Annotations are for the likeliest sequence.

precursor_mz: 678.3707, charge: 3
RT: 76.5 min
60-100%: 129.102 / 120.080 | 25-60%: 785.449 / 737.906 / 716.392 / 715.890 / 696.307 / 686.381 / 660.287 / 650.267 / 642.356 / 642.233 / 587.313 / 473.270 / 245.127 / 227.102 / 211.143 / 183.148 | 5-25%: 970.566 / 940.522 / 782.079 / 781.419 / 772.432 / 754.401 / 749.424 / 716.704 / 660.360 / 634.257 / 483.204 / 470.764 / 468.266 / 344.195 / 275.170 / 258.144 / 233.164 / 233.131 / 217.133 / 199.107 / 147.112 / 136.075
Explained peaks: 147.112 -> y1 +K, 275.170 -> y2 +Q, 473.270 -> y4 +PT, 587.313 -> y5 +N, 686.381 -> y6 +V, 785.449 -> y7 +V, 970.566 -> y9 +GK, 737.906 -> y13++, 781.419 -> y14++ +S, 129.102 -> y1-H2O, 258.144 -> y2-NH3, 749.424 -> y14-CH4SO++, 344.195 -> int NTK, 120.080 -> immonium F
Candidates, best first:
1. QNTKSPLFM[Oxidation]GKVVNPTQK - good, 90%
Chemical formula: C89H149N25O27S
Monoisotopic mass: 2032.0775 Da
Bonds covered: 9 of 17
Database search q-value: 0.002
Precursor neutral mass: 2032.090 Da

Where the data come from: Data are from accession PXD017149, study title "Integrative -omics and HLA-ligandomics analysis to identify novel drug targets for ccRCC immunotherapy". The sample is from Homo sapiens. Sample details: material: tumor tissue; clinical group: clear cell renal cell carcinoma; extract: HLA class II peptides (Tü39 and L243 immunoprecipitation). The peptides were not produced by a protease digestion step. Acquired on LTQ Orbitrap with HCD.